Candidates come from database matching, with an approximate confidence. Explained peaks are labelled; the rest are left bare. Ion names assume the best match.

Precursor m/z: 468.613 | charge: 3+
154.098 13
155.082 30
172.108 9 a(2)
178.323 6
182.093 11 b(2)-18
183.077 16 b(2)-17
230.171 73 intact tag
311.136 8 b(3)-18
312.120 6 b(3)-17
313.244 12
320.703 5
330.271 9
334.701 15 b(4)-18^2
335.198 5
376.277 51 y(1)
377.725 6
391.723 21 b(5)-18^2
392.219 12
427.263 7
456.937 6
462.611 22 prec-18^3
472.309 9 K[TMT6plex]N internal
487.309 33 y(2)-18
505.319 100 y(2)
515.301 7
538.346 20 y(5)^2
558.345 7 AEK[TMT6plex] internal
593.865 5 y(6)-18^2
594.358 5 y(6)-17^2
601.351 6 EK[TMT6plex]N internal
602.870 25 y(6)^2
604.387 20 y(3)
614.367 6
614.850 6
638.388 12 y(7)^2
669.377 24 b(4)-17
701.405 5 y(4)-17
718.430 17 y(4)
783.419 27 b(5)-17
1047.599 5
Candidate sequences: {"QAEK[TMT6plex]NVEK[TMT6plex]": "99%"}
Modifications: a TMT 6/10/11-plex tag on K4 and a TMT 6/10/11-plex tag on K8
Matched intensity: 80%
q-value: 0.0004
Neutral mass: 1402.817 Da
Order taken from the database: none

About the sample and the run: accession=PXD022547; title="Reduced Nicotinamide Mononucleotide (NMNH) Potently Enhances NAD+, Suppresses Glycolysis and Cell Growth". Source species: Homo sapiens. Recorded for this sample: material: cultured cells. Protease for the digest: trypsin. Note that the data were acquired on Orbitrap Fusion Lumos with HCD fragmentation.